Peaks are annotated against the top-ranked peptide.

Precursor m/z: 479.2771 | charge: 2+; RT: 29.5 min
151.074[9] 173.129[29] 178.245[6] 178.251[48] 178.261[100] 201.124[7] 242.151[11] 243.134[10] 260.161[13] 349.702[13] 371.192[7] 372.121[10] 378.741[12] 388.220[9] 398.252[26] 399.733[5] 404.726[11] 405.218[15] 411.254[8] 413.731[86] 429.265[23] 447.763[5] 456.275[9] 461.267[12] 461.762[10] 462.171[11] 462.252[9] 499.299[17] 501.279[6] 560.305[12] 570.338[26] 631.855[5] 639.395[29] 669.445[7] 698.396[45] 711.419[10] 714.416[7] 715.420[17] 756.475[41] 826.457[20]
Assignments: 260.161 is y2, 388.220 is y3, 560.305 is y5, 398.252 is b3, 499.299 is b4, 570.338 is b5, 698.396 is b6, 349.702 is b6++, 826.457 is b7, 413.731 is b7++, 242.151 is y2-H2O, 243.134 is y2-NH3, 371.192 is y3-NH3, 404.726 is b7-H2O++, 405.218 is b7-NH3++
Suggested sequence: RQITAQQI, probability 0.99
Calculated mass: 956.5403 Da; Precursor mass error: -0.7 ppm; Matched intensity: 42%; Bond coverage: 5 of 7; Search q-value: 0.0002; Precursor neutral mass: 956.540 Da
Apparently also in the isolation window: SLSGRPLKV, 2+, precursor 478.80. Ions: 201.124 is b2, 501.279 is b5, 669.445 is y6, 711.419 is b7, 756.475 is y7

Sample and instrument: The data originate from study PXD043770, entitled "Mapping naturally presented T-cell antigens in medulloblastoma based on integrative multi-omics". This sample is of Homo sapiens origin. Sample details: material: brain tumor tissue; clinical group: medulloblastoma; extract: HLA class I immunoprecipitation (W6/32). Enzyme: none (no digestion step). Spectra were acquired by CID fragmentation; the instrument was Orbitrap Fusion Lumos.